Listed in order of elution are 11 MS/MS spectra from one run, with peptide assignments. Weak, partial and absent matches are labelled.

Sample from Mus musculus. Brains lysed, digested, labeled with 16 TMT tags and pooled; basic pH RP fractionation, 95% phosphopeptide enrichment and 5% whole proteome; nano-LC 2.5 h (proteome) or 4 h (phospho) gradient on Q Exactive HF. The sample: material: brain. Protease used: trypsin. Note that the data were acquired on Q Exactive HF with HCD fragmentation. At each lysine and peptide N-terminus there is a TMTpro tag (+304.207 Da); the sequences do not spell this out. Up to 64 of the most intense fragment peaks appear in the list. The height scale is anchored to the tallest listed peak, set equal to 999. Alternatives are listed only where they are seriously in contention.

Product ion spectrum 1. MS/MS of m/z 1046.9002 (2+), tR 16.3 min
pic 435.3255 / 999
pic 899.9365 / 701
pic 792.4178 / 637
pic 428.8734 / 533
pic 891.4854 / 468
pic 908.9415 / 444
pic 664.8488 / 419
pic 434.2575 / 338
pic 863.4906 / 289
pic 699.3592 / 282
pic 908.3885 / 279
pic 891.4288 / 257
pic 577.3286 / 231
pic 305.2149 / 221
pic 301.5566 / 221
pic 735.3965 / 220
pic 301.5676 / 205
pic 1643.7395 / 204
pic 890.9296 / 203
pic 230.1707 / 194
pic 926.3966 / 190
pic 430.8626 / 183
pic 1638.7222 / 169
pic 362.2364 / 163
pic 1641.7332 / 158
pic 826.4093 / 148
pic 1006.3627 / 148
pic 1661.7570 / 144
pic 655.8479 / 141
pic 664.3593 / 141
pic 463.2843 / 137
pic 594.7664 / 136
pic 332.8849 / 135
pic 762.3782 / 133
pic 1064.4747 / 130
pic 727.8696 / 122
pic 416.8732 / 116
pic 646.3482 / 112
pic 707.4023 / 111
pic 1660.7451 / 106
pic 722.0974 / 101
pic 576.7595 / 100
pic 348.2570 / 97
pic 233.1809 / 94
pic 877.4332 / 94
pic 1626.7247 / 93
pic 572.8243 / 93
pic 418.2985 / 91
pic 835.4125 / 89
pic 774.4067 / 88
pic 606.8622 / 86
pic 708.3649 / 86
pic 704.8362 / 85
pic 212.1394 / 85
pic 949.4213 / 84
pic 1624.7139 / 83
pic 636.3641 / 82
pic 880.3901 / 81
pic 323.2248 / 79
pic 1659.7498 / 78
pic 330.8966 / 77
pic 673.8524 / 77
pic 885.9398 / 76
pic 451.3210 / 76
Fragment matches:
305.2149 cleaved tag
362.2364 b1+
463.2843 b2+
572.8243 b9++
577.3286 b3+
636.3641 a4+
646.3482 b4-H2O+
664.3593 b4+
664.8488 b11-H3PO4++
704.8362 b11-H2O++
707.4023 a5+
735.3965 b5+
774.4067 b6-H2O+
792.4178 b6+
863.4906 a7+
891.4854 b7+
Leading candidate: GTNSAGVPRS[+79.9663]DS[+79.9663]GS[+79.9663]QE 35% or anything else 65%

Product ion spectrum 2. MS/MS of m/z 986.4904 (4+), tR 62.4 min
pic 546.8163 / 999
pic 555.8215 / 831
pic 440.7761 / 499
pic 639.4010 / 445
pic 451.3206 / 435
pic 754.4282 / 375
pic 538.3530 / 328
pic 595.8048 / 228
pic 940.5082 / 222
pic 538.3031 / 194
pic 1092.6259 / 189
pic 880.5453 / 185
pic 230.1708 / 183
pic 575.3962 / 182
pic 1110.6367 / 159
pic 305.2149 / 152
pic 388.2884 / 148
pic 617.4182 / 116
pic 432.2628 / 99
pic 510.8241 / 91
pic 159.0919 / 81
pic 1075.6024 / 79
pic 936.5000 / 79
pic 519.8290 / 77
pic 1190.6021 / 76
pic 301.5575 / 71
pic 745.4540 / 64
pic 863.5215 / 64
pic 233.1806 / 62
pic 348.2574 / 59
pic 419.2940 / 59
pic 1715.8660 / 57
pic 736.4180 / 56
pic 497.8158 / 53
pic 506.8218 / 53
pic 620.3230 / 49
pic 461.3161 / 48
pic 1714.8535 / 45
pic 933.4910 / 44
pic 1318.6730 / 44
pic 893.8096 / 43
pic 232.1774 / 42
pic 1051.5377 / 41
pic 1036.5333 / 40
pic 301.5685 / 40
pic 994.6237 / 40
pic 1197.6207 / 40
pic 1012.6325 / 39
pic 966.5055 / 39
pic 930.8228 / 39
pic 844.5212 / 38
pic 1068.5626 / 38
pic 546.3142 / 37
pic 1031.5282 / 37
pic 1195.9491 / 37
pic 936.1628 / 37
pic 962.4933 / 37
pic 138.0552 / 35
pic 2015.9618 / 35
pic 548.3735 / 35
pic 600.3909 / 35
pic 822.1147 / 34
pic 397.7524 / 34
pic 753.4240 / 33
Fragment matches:
159.0919 imm W
305.2149 cleaved tag
397.7524 b4-NH3++
440.7761 b5-H3PO4++
451.3206 y1+
461.3161 b1+
538.3530 y2+
546.8163 b7-H3PO4++
595.8048 b7++
600.3909 b2-NH3+
617.4182 b2+
639.4010 y3+
736.4180 y4-H2O+
745.4540 internal-PNTK
754.4282 y4+
844.5212 internal-PNTKV
880.5453 b5-H3PO4+
940.5082 y5+
1051.5377 y6-NH3+
1068.5626 y6+
1092.6259 b7-H3PO4+
1190.6021 b7+
Leading candidate: RRPPS[+79.9663]PDPNTKVS[+79.9663]EEAESQQWDTSK via the M+1 peak 35% or RRPPS[+79.9663]PDPNT[+79.9663]KVSEEAESQQWDTSK via the M+1 peak 30% or RRPPS[+79.9663]PDPNTKVSEEAES[+79.9663]QQWDTSK via the M+1 peak 20%
Localization is not certain.

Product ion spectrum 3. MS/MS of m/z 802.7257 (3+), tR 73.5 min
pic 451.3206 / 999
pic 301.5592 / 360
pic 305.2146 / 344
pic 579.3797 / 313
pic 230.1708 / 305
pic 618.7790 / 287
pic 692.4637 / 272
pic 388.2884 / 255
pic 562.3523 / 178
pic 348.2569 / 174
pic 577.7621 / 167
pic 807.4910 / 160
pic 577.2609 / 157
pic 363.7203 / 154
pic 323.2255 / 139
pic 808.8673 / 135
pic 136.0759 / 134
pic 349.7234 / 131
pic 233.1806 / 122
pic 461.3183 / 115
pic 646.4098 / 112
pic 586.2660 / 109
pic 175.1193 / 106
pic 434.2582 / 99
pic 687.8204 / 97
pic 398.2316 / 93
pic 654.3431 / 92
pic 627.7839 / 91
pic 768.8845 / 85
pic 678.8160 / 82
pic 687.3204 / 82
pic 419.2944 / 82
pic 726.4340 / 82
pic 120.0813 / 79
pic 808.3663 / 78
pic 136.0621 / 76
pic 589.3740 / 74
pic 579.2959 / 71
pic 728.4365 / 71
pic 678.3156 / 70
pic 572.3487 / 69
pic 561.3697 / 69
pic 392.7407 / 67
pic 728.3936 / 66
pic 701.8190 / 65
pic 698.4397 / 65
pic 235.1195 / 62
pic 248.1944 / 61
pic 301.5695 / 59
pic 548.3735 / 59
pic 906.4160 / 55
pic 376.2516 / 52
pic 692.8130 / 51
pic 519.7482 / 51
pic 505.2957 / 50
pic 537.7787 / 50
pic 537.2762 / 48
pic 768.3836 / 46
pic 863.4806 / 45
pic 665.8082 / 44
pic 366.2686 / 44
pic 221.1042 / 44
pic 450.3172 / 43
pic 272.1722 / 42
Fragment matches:
120.0813 imm F
136.0759 imm Y
305.2146 cleaved tag
363.7203 b3++
398.2316 b4-H3PO4++
451.3206 y1+
461.3183 b1+
519.7482 b5-H3PO4++
561.3697 y2-H2O+
562.3523 y2-NH3+
572.3487 b2-NH3+
577.2609 b6-H3PO4++
577.7621 b6-H3PO4++ isotope
579.3797 y2+
589.3740 b2+
627.7839 b7-H3PO4++
692.4637 y3+
698.4397 a3+
726.4340 b3+
807.4910 y4+
808.3663 b10-H3PO4++
808.8673 b10-H3PO4++ isotope
Leading candidate: RQHS[+79.9663]Y[+79.9663]DTFVDLQK via the M+1 peak 65% or RQHS[+79.9663]YDT[+79.9663]FVDLQK via the M+1 peak 30%
Localization is not certain.

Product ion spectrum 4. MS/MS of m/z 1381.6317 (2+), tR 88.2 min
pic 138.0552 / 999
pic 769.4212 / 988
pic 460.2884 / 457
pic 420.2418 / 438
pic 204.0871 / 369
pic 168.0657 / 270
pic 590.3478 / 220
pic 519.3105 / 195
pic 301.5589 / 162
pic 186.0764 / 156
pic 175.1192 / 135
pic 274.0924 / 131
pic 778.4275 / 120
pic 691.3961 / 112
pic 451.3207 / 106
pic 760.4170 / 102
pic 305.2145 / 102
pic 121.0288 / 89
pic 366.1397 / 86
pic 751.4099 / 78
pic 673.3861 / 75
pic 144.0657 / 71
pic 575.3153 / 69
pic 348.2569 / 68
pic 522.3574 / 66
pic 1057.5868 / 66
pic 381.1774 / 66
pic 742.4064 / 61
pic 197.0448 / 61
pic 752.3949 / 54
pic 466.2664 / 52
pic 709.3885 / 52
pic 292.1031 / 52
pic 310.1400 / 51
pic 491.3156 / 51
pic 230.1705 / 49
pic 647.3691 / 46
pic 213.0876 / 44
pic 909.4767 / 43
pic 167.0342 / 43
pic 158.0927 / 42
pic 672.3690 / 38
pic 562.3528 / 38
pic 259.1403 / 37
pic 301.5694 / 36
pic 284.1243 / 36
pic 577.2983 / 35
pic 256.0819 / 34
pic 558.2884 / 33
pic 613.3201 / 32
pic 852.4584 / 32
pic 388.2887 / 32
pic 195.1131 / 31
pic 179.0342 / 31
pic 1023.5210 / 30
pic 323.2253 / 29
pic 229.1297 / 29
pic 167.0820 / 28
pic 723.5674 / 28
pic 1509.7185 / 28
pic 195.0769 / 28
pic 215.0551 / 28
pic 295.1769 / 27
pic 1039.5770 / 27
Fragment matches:
158.0927 y1-NH3+
175.1192 y1+
195.1131 internal-PP
213.0876 internal-PD
259.1403 y2-NH3+
284.1243 internal-PDA
305.2145 cleaved tag
310.1400 internal-PPD
381.1774 internal-PPDA
420.2418 b1+
460.2884 y4+
491.3156 a2+
519.3105 b2+
558.2884 y5-NH3+
562.3528 a3+
575.3153 y5+
590.3478 b3+
672.3690 y6+
673.3861 b4-H2O+
691.3961 b4+
751.4099 y7-H2O+
752.3949 y7-NH3+
760.4170 b5-H2O+
769.4212 y7+
778.4275 b5+
852.4584 y8-H2O+
1057.5868 b8-H3PO4+
1509.7185 y14-H3PO4+
Leading candidate: DVATSPIS[+79.9663]PTENN[+0.9840]T[+79.9663]TPPDALTR 30% or DVATSPIS[+79.9663]PTEN[+0.9840]NT[+79.9663]TPPDALTR 30% or DVATSPIS[+79.9663]PTENNTT[+79.9663]PPDALTR via the M+1 peak 25% or anything else 15%

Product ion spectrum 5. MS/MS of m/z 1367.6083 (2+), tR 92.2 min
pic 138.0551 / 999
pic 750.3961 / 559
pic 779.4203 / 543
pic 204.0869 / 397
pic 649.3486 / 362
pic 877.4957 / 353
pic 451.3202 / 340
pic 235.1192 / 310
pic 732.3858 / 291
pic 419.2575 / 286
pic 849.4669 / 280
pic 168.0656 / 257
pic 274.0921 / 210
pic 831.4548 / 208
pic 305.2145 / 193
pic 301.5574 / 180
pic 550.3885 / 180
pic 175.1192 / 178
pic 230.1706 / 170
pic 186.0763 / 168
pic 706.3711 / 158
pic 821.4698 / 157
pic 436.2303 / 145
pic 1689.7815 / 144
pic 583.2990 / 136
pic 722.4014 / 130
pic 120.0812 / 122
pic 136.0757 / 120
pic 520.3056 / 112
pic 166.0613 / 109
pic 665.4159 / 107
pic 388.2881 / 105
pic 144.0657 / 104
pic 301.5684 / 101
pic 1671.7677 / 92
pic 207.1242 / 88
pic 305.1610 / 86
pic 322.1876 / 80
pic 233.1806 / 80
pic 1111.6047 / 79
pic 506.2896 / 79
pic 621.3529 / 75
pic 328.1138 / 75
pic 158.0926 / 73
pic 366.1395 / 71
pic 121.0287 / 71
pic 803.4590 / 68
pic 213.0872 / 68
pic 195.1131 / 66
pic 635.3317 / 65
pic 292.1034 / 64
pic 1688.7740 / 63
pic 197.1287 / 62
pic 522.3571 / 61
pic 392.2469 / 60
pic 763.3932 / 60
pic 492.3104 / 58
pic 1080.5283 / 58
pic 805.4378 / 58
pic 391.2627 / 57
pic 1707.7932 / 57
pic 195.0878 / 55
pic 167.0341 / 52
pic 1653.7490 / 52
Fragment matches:
120.0812 imm F
158.0926 y1-NH3+
175.1192 y1+
305.1610 y2-NH3+
305.2145 cleaved tag
322.1876 y2+
391.2627 a1+
419.2575 b1+
436.2303 y3+
492.3104 a2+
520.3056 b2+
583.2990 y4+
621.3529 a3+
649.3486 b3+
722.4014 a4+
732.3858 b4-H2O+
750.3961 b4+
779.4203 y6+
821.4698 a5+
831.4548 b5-H2O+
849.4669 b5+
Leading candidate: NTETVPS[+79.9663]QNNSGSSS[+79.9663]PVFNFR via the M+1 peak 40% or NTETVPSQNNS[+79.9663]GSSS[+79.9663]PVFNFR via the M+1 peak 15% or NTETVPSQNNSGS[+79.9663]SS[+79.9663]PVFNFR via the M+1 peak 10% or NTETVPSQNNSGSS[+79.9663]S[+79.9663]PVFNFR via the M+1 peak 10% or anything else 25%
Localization is not certain.

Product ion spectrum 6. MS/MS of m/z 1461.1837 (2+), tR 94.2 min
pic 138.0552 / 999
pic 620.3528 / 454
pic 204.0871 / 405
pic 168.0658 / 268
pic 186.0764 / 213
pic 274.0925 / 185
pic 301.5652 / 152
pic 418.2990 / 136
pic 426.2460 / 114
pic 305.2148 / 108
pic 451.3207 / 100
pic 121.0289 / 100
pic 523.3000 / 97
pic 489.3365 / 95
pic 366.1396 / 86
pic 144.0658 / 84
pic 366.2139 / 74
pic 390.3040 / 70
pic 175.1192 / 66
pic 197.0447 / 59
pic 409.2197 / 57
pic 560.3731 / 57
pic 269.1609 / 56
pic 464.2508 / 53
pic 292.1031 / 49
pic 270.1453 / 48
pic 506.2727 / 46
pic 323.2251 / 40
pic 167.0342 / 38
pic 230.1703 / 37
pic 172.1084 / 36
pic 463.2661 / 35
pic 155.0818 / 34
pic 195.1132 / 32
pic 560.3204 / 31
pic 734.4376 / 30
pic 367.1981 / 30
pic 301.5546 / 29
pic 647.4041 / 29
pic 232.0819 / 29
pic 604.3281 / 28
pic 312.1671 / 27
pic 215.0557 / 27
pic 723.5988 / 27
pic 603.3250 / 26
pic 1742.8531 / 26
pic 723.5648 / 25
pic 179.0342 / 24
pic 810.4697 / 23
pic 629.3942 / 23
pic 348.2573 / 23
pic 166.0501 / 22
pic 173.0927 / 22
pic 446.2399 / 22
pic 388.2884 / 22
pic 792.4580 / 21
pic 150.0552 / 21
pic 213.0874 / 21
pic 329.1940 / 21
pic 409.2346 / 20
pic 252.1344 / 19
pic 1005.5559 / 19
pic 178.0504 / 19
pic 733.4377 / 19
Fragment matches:
175.1192 y1+
252.1344 internal-PPG
305.2148 cleaved tag
312.1671 y3-NH3+
329.1940 y3+
390.3040 a1+
409.2197 y4-NH3+
418.2990 b1+
426.2460 y4+
446.2399 internal-PPPPG
489.3365 b2+
506.2727 y5-NH3+
523.3000 y5+
560.3731 b3+
603.3250 y6-NH3+
620.3528 y6+
629.3942 b4-H2O+
647.4041 b4+
733.4377 y7+
792.4580 b5-H2O+
810.4697 b5+
1742.8531 y17+
Leading candidate: LAASYS[+79.9663]SDSEN[+0.9840]QGSYSGVIPPPPGR 50% or LAASYS[+79.9663]SDSENQ[+0.9840]GSYSGVIPPPPGR 25% or LAASYS[+79.9663]SDSENQGSYSGVIPPPPGR via the M+1 peak 5% or anything else 20%
The extra dalton could be deamidation or an isotope peak.

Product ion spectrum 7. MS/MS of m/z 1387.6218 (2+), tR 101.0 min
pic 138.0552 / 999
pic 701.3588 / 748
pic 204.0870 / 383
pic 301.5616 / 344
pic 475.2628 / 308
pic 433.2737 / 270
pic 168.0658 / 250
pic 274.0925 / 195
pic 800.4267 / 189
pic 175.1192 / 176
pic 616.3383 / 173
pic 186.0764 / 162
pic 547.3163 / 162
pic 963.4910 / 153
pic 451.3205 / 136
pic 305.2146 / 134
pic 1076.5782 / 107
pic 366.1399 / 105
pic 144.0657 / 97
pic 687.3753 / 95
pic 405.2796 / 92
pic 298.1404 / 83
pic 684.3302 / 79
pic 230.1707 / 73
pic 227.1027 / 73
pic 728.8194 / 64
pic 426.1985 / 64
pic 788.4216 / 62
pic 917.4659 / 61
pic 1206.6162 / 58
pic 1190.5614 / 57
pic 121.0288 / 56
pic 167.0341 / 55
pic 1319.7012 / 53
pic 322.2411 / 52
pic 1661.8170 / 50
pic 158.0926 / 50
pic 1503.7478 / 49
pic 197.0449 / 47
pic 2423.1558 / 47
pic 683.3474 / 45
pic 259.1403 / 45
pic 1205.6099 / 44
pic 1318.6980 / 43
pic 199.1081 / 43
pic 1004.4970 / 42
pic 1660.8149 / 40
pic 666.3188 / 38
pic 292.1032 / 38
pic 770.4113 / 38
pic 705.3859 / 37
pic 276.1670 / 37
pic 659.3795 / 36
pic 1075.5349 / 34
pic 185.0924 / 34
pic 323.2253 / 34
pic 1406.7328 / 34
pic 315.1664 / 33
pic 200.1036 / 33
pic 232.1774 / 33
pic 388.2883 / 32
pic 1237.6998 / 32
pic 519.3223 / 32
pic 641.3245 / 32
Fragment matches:
158.0926 y1-NH3+
175.1192 y1+
199.1081 internal-PE-CO
200.1036 internal-AQ
227.1027 internal-PE
259.1403 y2-NH3+
276.1670 y2+
298.1404 internal-PEA
305.2146 cleaved tag
405.2796 a1+
426.1985 internal-PEAQ
433.2737 b1+
475.2628 y4+
519.3223 a2+
547.3163 b2+
616.3383 b3-H2O+
683.3474 y6-H2O+
684.3302 y6-NH3+
687.3753 b4-H2O+
701.3588 y6+
705.3859 b4+
788.4216 b5-H3PO4+
800.4267 y7+
917.4659 b6-H3PO4+
963.4910 y8+
1004.4970 b7-H3PO4+
1075.5349 b8-H3PO4+
1076.5782 y9+
1190.5614 b9-H3PO4+
1205.6099 y10+
1206.6162 y10+ isotope
1318.6980 y11+
1319.7012 y11+ isotope
1660.8149 y15-H3PO4+
1661.8170 y15-H3PO4+ isotope
Leading candidate: QNSAT[+79.9663]ESADS[+79.9663]IEIYVPEAQTR via the M+1 peak 55% or QNS[+79.9663]ATESADS[+79.9663]IEIYVPEAQTR via the M+1 peak 40%
Localization is not certain.

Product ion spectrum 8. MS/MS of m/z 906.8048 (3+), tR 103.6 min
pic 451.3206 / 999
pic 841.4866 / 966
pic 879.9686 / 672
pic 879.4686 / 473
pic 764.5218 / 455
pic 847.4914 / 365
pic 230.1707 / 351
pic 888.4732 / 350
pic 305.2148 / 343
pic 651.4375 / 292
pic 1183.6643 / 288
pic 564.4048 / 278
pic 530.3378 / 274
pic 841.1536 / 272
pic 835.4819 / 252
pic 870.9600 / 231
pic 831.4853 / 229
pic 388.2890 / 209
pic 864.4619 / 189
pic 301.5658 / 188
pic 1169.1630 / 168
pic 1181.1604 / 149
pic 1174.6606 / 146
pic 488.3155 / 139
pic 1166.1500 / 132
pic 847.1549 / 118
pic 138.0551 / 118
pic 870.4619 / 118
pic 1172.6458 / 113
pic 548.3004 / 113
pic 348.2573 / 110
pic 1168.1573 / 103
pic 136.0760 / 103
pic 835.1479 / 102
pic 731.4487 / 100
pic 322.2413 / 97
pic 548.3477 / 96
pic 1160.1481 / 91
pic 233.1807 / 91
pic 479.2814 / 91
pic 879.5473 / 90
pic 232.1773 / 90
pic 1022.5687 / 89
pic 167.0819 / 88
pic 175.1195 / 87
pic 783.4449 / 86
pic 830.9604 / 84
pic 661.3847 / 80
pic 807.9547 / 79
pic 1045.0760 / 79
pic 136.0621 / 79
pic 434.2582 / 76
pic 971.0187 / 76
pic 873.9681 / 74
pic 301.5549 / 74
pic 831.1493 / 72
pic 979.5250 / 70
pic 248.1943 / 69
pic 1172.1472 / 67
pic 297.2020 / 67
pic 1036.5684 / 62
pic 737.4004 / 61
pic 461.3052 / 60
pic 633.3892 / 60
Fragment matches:
136.0760 imm Y
305.2148 cleaved tag
451.3206 y1+
479.2814 b6-H3PO4++
530.3378 b2-H2O+
548.3477 b2+
564.4048 y2+
651.4375 y3+
764.5218 y4+
879.5473 y5+
Leading candidate: SRPSS[+79.9663]RPS[+79.9663]SVYGLDLSIK via the M+1 peak 15% or SRPSS[+79.9663]RPSS[+79.9663]VYGLDLSIK via the M+1 peak 15% or SRPS[+79.9663]SRPS[+79.9663]SVYGLDLSIK via the M+1 peak 10% or SRPS[+79.9663]SRPSS[+79.9663]VYGLDLSIK via the M+1 peak 10% or anything else 50%
Localization is not certain.

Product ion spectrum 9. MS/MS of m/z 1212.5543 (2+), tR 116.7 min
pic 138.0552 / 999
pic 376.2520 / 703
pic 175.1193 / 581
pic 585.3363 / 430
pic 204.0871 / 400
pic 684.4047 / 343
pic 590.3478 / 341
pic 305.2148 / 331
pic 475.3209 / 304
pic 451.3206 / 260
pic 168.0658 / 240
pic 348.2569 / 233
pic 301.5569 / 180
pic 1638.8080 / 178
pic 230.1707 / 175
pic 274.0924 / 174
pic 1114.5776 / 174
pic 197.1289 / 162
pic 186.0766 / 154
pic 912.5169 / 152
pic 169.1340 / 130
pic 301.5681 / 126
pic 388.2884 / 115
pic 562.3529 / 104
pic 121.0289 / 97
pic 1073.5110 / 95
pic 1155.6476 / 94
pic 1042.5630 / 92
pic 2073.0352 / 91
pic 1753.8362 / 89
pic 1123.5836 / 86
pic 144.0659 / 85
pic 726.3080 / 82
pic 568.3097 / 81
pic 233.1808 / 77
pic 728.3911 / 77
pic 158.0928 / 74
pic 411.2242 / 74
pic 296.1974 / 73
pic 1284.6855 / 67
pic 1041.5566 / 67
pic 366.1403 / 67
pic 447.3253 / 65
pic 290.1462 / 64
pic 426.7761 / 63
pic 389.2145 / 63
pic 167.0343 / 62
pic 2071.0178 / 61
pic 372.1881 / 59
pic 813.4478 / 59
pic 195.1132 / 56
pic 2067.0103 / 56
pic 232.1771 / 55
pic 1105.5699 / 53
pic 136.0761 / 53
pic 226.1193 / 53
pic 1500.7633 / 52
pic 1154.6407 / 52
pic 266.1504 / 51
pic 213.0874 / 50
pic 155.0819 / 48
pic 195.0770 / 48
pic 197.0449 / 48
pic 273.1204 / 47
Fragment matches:
158.0928 y1-NH3+
175.1193 y1+
273.1204 y2-NH3+
290.1462 y2+
296.1974 internal-VPV
305.2148 cleaved tag
348.2569 a1+
372.1881 y3-NH3+
376.2520 b1+
389.2145 y3+
411.2242 internal-PVVD
447.3253 a2+
475.3209 b2+
562.3529 a3+
568.3097 y5-NH3+
585.3363 y5+
590.3478 b3+
684.4047 y6+
813.4478 y7+
912.5169 y8+
1041.5566 y9+
1042.5630 y9+ isotope
1154.6407 y10+
1155.6476 y10+ isotope
Leading candidate: AVDS[+79.9663]S[+79.9663]SEEIEVEVPVVDR via the M+1 peak 40% or AVDS[+79.9663]SS[+79.9663]EEIEVEVPVVDR via the M+1 peak 35% or AVDSS[+79.9663]S[+79.9663]EEIEVEVPVVDR via the M+1 peak 25%
Localization is not certain.

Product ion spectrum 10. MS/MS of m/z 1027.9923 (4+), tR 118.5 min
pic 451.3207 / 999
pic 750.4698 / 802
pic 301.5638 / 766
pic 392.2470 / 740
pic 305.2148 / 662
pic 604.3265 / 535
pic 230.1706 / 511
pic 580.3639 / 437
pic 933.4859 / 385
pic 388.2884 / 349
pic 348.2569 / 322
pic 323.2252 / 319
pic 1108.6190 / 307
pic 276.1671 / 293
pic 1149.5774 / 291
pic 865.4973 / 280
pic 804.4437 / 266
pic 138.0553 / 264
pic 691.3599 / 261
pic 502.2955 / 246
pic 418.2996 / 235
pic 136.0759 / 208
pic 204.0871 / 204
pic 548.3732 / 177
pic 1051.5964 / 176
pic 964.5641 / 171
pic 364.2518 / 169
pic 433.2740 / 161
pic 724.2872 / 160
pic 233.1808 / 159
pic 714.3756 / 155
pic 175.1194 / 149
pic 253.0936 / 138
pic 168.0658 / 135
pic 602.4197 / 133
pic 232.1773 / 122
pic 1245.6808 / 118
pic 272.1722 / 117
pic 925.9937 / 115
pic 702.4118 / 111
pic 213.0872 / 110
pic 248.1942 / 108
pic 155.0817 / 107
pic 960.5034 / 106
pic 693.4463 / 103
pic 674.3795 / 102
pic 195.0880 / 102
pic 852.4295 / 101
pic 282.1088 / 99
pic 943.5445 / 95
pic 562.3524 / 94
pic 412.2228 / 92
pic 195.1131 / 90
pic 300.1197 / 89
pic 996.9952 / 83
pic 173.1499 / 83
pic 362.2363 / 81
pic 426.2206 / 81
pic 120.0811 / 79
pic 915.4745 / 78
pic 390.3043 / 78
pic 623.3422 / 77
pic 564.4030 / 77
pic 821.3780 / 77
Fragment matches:
120.0811 imm F
155.0817 internal-PG
195.0880 internal-HG
213.0872 internal-PD
253.0936 internal-DH
282.1088 internal-PDS-H2O
300.1197 internal-PDS
305.2148 cleaved tag
364.2518 a1+
392.2470 b1+
451.3207 y1+
562.3524 y2-H2O+
580.3639 y2+
604.3265 b3+
623.3422 y9++
691.3599 b4+
693.4463 y3+
702.4118 internal-PGKD
750.4698 y4+
804.4437 b5+
852.4295 y13-H2O++
865.4973 y5+
915.4745 b6-H2O+
925.9937 b12-H3PO4++
933.4859 b6+
964.5641 y6+
996.9952 y16++
1051.5964 y7+
1108.6190 y8+
1149.5774 b8-H3PO4+
1245.6808 y9+
Leading candidate: SPDSLEFS[+79.9663]PGKDS[+79.9663]PSSDVFDHGSVDGLEK via the M+1 peak 90%
Elemental formula: C154[13C]21H272N36[15N]6O66P2

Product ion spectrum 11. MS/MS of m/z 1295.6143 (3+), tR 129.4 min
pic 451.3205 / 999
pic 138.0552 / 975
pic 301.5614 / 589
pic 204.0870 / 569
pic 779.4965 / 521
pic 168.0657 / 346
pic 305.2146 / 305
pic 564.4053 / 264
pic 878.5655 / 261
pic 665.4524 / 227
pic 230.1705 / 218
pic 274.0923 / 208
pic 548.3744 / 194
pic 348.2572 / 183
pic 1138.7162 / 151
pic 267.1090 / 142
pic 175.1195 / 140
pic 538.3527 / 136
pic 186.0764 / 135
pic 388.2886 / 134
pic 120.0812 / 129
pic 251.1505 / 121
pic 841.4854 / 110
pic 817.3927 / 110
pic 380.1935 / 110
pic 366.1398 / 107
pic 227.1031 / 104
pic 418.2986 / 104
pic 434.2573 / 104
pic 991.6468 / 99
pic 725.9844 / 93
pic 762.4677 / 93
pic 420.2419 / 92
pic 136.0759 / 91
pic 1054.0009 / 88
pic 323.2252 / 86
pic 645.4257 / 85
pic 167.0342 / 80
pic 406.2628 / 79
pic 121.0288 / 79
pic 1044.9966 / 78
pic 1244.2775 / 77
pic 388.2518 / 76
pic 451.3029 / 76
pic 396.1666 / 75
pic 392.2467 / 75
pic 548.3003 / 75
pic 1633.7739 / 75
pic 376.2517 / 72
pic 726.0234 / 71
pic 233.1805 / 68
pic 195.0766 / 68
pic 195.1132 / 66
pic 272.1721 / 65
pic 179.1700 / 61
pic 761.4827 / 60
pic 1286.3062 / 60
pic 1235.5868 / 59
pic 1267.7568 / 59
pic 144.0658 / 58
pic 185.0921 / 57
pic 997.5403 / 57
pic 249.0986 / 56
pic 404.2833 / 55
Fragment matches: nothing assigned
Leading candidate: unknown